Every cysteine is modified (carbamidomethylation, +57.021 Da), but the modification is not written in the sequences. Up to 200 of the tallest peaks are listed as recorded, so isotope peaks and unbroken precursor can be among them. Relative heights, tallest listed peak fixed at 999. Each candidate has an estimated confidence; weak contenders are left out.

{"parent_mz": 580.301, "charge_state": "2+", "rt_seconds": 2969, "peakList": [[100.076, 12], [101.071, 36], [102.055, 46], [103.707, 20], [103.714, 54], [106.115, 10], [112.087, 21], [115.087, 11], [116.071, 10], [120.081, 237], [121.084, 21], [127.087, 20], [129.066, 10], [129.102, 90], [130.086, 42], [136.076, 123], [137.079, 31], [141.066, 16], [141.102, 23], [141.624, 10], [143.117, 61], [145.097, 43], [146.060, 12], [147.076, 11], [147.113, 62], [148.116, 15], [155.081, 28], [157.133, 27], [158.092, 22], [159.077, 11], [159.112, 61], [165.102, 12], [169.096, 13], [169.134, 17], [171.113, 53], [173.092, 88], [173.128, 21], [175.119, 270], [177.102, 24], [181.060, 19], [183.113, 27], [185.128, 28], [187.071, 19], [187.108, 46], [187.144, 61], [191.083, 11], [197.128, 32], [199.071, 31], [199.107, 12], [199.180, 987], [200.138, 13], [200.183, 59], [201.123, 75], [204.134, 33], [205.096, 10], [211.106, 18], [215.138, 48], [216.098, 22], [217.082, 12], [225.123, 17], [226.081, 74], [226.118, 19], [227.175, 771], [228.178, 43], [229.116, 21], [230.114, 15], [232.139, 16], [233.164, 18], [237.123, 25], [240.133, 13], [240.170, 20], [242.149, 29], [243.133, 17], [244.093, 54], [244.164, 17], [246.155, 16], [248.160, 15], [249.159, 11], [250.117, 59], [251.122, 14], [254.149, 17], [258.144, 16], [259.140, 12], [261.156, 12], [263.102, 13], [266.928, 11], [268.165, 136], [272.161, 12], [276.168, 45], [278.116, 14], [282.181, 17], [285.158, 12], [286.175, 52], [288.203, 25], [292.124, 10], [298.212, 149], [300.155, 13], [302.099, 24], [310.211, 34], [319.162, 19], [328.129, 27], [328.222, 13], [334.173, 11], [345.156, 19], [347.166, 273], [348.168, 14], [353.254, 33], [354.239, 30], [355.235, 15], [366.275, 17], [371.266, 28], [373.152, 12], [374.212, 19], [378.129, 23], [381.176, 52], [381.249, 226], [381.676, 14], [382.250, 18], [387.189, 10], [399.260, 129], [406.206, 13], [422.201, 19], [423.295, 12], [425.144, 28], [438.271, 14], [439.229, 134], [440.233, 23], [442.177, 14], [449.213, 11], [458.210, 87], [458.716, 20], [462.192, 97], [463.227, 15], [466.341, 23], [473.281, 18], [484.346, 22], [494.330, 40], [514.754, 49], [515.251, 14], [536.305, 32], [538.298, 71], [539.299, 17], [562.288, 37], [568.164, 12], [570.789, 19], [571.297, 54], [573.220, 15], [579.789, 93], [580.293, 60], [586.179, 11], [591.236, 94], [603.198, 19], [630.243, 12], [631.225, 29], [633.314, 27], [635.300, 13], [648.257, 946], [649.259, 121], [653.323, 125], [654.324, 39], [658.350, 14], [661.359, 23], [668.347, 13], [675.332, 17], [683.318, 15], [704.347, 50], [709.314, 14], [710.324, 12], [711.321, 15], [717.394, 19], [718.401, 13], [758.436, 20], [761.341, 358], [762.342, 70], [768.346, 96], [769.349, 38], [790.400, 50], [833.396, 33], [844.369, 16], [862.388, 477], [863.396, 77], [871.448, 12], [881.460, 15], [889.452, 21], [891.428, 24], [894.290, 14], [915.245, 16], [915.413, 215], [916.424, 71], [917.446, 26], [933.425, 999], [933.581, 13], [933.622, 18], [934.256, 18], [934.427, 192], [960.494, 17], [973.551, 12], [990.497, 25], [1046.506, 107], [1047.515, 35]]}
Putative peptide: LLATIGEN[Deamidated]GDR
Confidence: 99%
Theoretical neutral mass: 1158.5881 Da | Matched intensity: 65% | Cleavages seen: 9 of 10 | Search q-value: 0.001 | Protein match: Proteasome subunit beta (AXG93_402s1200, A0A176WC47) | Organism: Marchantia polymorpha | Measured neutral mass: 1158.587 Da | Order not shown by the fragments: G9-D10
Ion assignments: 933.425 y9; 199.180 a2; 648.257 y6; 227.175 b2; 862.388 y8; 761.341 y7; 347.166 y3; 175.119 y1; 381.249 b4-H2O; 915.413 y9-H2O; 298.212 b3; 268.165 internal-LAT-H2O; 399.260 b4; 649.259 y6 isotope; 1046.506 y10; 462.192 y4; 591.236 y5; 173.092 internal-AT; 458.210 y9-H2O 2+; 863.396 y8 isotope; 762.342 y7 isotope; 143.117 internal-IG-CO; 187.144 internal-TI-CO; 200.183 a2 isotope; 571.297 p-H2O 2+; 171.113 internal-IG; 286.175 internal-LAT; 381.176 y7 2+; 514.754 y10-H2O 2+; 215.138 internal-TI; 102.055 E immonium; 145.097 internal-AT-CO; 228.178 b2 isotope; 494.330 b5-H2O; 1047.515 y10 isotope; 197.128 internal-TI-H2O; 631.225 y6-NH3; 185.128 internal-LA; 155.081 internal-AT-H2O; 371.266 a4; 157.133 internal-LA-CO; 302.099 internal-GEN[Deamidated]; 158.092 y1-NH3; 112.087 R-NH3 immonium; 458.716 y9-H2O 2+ isotope; 187.071 internal-GE; 382.250 b4-H2O isotope; 254.149 internal-TIG-H2O; 573.220 y5-H2O; 348.168 y3 isotope; 381.676 y7 2+ isotope; 515.251 y10-H2O 2+ isotope; 300.155 internal-IGE; 272.161 internal-TIG; 630.243 y6-H2O; 159.077 internal-GE-CO

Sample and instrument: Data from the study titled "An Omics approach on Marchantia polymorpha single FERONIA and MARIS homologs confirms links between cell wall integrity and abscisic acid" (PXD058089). Origin (species): Marchantia polymorpha. Experimental condition: run type: fraction series; material: thallus with rhizoids; pooled conditions: Tak-1, Tak-2, Mpfer-1, Mpmri-1; extract: strong cation exchange fractionation; fraction: SCX fraction 5. Digested with trypsin. The fragmentation method was HCD, and the measurements were made on Q Exactive Plus.